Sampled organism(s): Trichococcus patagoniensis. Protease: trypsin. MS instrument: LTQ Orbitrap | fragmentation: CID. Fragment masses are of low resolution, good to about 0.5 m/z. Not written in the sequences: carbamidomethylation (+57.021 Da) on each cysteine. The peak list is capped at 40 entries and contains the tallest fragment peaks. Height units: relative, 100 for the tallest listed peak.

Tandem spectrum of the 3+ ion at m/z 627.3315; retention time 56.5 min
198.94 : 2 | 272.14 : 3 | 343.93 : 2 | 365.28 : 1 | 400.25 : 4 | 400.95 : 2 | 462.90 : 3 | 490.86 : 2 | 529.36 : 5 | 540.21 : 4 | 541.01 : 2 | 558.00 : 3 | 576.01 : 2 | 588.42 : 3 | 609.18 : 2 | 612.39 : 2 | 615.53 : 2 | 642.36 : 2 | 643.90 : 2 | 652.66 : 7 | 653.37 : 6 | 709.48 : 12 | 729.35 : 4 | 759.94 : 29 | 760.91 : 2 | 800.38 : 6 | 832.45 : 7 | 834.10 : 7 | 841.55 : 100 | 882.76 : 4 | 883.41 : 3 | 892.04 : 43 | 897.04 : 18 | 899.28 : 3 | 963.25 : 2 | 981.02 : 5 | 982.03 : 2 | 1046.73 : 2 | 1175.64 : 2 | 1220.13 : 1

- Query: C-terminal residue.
  Residue: arginine (R).

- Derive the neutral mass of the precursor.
  1878.973 Da, from (m/z − 1.00728) × 3.

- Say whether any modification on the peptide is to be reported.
  Nope.

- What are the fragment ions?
  841.55 y14 2+
892.04 y15 2+
759.94 y13 2+
709.48 y12 2+
652.66 y11 2+
832.45 y14-H2O 2+
800.38 y7
529.36 y4
400.25 y3
729.35 y6
272.14 y2
588.42 y10 2+
899.28 y8
1175.64 y10
1046.73 y9
642.36 y5

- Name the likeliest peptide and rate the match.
  1. PTYTIEEFVASLEKPR (99%)